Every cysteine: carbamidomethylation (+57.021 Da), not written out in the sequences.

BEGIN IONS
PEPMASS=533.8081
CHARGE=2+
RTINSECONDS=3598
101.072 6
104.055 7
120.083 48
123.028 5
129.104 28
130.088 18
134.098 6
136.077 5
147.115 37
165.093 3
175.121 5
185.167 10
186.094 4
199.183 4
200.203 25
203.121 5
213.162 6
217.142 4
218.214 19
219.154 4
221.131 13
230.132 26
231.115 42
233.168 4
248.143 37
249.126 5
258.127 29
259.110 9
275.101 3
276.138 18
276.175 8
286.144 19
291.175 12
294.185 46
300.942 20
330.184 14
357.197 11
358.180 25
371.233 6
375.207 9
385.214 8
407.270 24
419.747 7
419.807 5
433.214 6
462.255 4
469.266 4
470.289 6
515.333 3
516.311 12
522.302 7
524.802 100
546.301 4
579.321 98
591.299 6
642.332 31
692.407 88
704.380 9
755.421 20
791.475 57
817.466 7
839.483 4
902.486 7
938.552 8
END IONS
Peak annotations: a1 at 101.072 | imm. F at 120.083 | y1-H2O at 129.104 | y1-NH3 at 130.088 | y1 at 147.115 | int. VL-CO at 185.167 | int. VL at 213.162 | a2 at 248.143 | b2-H2O at 258.127 | b2-NH3 at 259.110 | b2 at 276.138 | y2-H2O at 276.175 | int. LGD at 286.144 | y2 at 294.185 | b3-H2O at 357.197 | b3-NH3 at 358.180 | b3 at 375.207 | int. VLGD at 385.214 | y3 at 407.270 | int. GDIF at 433.214 | y4 at 522.302 | p-H2O^2+ at 524.802 | y5 at 579.321 | b6-H2O at 642.332 | y6 at 692.407 | b7-H2O at 755.421 | y7 at 791.475 | b8-H2O at 902.486 | y8 at 938.552
Leading candidate: QFVLGDIFK (99%)
Mods: none
Formula: C52H79N11O13
Calculated mass: 1065.5859 Da
Intensity explained: 72%
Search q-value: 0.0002
Protein: Polysaccharide deacetylase family protein (RAK27_09455, A0AAW9K3U6)
Residues: 161-169
Species: Carnobacterium maltaromaticum

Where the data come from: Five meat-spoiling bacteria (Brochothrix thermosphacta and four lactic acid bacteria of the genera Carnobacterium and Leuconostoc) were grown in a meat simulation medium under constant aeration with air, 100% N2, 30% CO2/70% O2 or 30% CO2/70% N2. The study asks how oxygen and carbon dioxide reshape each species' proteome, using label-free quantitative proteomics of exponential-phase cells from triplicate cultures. Experimental condition: material: bacterial cells; medium: meat simulation medium; time: exponential growth phase. Enzyme: trypsin. These are HCD spectra acquired on Q Exactive HF-X.